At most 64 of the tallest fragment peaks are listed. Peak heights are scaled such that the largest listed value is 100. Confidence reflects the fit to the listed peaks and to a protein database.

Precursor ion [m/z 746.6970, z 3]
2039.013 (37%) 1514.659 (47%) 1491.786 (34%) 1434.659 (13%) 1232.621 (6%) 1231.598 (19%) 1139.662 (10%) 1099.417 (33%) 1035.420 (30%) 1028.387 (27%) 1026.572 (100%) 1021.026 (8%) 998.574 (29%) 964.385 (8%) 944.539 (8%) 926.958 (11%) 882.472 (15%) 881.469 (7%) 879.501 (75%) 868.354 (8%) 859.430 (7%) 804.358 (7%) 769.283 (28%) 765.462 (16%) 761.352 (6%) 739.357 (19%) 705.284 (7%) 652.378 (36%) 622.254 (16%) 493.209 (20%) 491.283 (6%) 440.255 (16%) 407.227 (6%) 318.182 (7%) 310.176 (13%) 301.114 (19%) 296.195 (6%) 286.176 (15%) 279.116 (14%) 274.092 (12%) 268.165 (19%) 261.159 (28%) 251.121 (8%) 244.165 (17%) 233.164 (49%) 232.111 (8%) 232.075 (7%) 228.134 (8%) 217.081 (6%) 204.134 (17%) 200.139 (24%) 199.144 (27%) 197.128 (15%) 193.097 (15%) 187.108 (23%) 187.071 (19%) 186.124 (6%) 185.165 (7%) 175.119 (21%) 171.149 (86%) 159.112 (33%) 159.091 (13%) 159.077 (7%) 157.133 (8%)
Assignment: LVRPADINFLAC[+57.0215]VM[+15.9949]EC[+57.0215]EGK - 0.99
Modified residues: carbamidomethylation on C12, oxidation on M14 and carbamidomethylation on C16
Formula: C95H156N26O30S3
Calculated mass: 2237.0643 Da
Precursor mass error: +2.2 ppm
Cleavages seen: 11 of 18
Taxon: Homo sapiens
Peak labels:
mz,ion
185.17,a_2
186.12,y_2-18
187.11,y_2-17
204.13,y_2
318.18,b_6-17(2+)
440.26,b_8(2+)
493.21,y_4
622.25,y_5
652.38,b_6
705.28,y_6-64
765.46,b_7
769.28,y_6
804.36,y_7-64
868.35,y_7
879.50,b_8
964.39,y_8-64
998.57,a_9
1026.57,b_9
1028.39,y_8
1035.42,y_9-64
1099.42,y_9
1139.66,b_10

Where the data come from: The sample derives from Homo sapiens. The sample: material: cerebrospinal fluid. The digestion used trypsin. The experiment used Q Exactive as its mass spectrometer. The peak lists were processed by MaxQuant, which moves fragments of known charge to their 1+ m/z.